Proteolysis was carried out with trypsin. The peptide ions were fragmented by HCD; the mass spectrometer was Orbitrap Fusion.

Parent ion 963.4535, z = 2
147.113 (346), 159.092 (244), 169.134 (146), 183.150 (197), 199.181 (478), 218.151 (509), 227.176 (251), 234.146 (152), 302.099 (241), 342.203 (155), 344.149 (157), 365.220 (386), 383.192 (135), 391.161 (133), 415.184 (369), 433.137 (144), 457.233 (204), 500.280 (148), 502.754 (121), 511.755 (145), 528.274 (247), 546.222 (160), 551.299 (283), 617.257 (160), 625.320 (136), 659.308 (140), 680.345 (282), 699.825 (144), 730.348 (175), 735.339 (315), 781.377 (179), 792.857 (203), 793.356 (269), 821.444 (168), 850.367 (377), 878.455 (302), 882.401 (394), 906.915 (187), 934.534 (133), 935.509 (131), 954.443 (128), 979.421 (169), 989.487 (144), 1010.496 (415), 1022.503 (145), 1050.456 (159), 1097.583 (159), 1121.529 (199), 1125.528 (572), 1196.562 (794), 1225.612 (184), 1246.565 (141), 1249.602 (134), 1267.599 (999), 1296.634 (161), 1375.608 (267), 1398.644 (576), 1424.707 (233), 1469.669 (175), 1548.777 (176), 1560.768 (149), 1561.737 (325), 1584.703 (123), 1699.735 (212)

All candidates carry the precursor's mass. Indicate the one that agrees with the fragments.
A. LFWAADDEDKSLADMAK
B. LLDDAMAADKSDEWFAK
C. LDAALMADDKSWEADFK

B: LLDDAMAADKSDEWFAK. A count of matched b and y ions gives 3 for A, 27 for B and 6 for C.

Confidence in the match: 0.99
Peaks accounted for:
y1: 147.11
immonium W: 159.09
a2: 199.18
y2: 218.15
b2: 227.18
int DDA: 302.10
b3: 342.20
int LDD: 344.15
y3: 365.22
int LDDA: 415.18
int DDAM: 433.14
b4: 457.23
b5: 528.27
y4: 551.30
b6: 659.31
y5: 680.35
y12^2+: 699.83
b7: 730.35
y13^2+: 735.34
y14^2+: 792.86
y14^2+ isotope: 793.36
y15^2+: 850.37
y7: 882.40
y16^2+: 906.92
precursor-18^2+: 954.44
y8: 1010.50
y9: 1125.53
y10: 1196.56
b12: 1246.57
y11-18: 1249.60
y11: 1267.60
b13: 1375.61
y12: 1398.64
y13: 1469.67
y14: 1584.70
y15: 1699.74